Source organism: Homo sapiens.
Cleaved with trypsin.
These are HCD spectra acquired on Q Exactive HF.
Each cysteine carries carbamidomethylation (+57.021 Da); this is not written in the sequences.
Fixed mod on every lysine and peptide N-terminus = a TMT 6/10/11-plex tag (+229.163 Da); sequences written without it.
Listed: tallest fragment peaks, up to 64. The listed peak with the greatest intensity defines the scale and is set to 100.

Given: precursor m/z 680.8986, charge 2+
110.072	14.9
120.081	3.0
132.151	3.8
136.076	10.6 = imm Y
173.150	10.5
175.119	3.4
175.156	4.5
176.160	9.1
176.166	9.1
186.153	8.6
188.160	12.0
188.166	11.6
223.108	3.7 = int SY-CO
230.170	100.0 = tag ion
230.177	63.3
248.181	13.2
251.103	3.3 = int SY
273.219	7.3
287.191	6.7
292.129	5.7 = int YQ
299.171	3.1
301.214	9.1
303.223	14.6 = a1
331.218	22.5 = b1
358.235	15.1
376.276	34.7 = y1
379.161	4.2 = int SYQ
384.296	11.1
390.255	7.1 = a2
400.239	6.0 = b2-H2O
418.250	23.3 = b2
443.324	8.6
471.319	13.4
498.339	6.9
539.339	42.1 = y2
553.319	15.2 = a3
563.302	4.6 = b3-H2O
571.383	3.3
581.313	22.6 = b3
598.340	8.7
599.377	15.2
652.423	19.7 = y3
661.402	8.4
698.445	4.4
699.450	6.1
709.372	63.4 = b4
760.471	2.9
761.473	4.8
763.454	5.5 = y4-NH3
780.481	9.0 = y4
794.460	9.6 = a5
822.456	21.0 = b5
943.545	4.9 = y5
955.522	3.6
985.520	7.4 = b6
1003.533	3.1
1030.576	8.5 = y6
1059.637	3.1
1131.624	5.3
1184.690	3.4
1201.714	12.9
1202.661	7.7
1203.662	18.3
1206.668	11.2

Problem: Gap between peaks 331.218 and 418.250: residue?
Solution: Observed difference: 87.032. Matching residue: serine (S). Residue mass: 87.032.

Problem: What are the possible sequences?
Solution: TSYQIYK
Certainty: secure, 99%

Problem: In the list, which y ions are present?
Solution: y1, y2, y3, y4, y5 and y6.

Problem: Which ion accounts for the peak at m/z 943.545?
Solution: The peak at m/z 943.545 is the ion y5, which here means the last 5 residues (YQIYK), charge 1+.

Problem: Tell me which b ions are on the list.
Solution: b1, b2, b3, b4, b5 and b6.

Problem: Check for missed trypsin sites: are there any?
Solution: No.